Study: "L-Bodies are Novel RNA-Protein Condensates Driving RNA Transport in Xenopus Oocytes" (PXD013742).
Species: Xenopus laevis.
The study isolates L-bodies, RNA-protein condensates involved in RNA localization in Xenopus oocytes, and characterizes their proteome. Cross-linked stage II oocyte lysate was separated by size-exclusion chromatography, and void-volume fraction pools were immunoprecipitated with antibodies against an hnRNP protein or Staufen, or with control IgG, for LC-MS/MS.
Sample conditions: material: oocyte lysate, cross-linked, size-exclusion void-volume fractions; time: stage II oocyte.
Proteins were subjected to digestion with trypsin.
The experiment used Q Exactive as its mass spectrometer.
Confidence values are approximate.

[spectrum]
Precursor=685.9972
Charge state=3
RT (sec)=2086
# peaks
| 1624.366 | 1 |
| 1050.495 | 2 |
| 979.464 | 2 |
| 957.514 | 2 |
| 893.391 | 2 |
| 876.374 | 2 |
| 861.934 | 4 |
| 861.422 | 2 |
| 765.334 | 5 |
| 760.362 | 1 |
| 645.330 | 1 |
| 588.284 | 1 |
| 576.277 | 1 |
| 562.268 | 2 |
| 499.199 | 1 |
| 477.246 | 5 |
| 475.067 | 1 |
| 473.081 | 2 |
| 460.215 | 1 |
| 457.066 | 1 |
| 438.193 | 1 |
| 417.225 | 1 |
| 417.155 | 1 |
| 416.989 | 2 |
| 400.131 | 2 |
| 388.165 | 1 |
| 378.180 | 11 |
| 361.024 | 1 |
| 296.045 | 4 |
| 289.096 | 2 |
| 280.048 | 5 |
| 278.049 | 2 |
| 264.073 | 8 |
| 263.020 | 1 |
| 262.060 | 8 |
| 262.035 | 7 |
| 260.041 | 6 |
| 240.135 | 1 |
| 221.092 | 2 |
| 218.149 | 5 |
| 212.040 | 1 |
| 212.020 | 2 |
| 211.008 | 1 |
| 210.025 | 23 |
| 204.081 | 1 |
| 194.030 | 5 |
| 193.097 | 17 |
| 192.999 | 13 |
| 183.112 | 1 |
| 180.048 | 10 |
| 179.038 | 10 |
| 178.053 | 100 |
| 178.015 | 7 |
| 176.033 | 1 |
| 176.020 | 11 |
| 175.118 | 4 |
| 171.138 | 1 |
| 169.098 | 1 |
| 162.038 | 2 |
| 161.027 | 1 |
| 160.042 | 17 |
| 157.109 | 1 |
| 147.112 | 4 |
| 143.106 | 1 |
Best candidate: GYNPYRVEAIQC[Carbamidomethyl]QVC[Carbamidomethyl]AK
Reliability: 99%
Lower-ranked matches: none in contention
PTMs: carbamidomethylation on C12 and carbamidomethylation on C15
Monoisotopic mass: 2054.9666 Da
Error: +1.5 ppm
Explained intensity: 17%
Backbone bonds with an ion: 10 of 16
Protein: Zygote arrest protein 2.L (zar2.L, K7SGN7)
Location: 248-264
Observed mass: 2054.970 Da
Explained peaks: y1 147.112; a2 193.097; y2 218.149; b2 221.092; y3 378.180; y4-NH3 460.215; y4 477.246; y5-NH3 588.284; y6 765.334; y14²⁺ 861.422; y7-NH3 876.374; y7 893.391; b8 979.464; b9 1050.495